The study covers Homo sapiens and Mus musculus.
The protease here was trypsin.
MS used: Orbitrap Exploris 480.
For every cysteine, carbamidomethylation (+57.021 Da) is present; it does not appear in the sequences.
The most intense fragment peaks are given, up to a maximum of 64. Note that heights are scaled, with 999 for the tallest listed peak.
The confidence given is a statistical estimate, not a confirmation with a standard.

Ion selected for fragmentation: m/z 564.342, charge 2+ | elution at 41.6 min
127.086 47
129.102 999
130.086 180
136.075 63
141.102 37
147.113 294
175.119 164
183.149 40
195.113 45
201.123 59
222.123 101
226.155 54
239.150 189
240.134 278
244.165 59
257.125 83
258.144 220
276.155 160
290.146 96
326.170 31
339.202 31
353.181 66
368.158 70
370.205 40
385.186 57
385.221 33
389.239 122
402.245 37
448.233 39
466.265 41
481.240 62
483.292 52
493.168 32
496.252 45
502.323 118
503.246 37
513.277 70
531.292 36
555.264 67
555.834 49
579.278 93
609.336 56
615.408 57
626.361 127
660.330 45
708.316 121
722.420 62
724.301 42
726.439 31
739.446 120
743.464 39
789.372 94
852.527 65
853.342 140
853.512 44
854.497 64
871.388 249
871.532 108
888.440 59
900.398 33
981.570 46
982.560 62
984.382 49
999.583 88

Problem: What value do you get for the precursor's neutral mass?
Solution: The value is 1126.669 Da, the product of (m/z − 1.00728) and 2.

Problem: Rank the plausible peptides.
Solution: KQQQILLEK
Confidence: 0.99
Other contenders: n/a

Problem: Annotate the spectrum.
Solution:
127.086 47 unknown
129.102 999 y1-H2O
130.086 180 y1-NH3
136.075 63 unknown
141.102 37 unknown
147.113 294 y1
175.119 164 unknown
183.149 40 unknown
195.113 45 unknown
201.123 59 unknown
222.123 101 unknown
226.155 54 unknown
239.150 189 b2-H2O
240.134 278 b2-NH3
244.165 59 unknown
257.125 83 int QQ
258.144 220 y2-H2O
276.155 160 y2
290.146 96 unknown
326.170 31 unknown
339.202 31 unknown
353.181 66 unknown
368.158 70 unknown
370.205 40 int QQI
385.186 57 unknown
385.221 33 b3
389.239 122 y3
402.245 37 unknown
448.233 39 unknown
466.265 41 unknown
481.240 62 unknown
483.292 52 int QQIL
493.168 32 unknown
496.252 45 b4-NH3
502.323 118 y4
503.246 37 unknown
513.277 70 b4
531.292 36 unknown
555.264 67 unknown
555.834 49 prec-NH3 2+
579.278 93 unknown
609.336 56 b5-NH3
615.408 57 y5
626.361 127 b5
660.330 45 unknown
708.316 121 unknown
722.420 62 b6-NH3
724.301 42 unknown
726.439 31 y6-NH3
739.446 120 b6
743.464 39 y6
789.372 94 unknown
852.527 65 b7
853.342 140 unknown
853.512 44 y7-H2O
854.497 64 y7-NH3
871.388 249 unknown
871.532 108 y7
888.440 59 unknown
900.398 33 unknown
981.570 46 b8
982.560 62 y8-NH3
984.382 49 unknown
999.583 88 y8

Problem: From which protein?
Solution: Kanadaptin (SLC4A1AP, Q9BWU0, Homo sapiens), residues 243 to 251 (other genes whose proteins hold it: 1).

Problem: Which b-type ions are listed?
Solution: b3, b4, b5, b6, b7 and b8.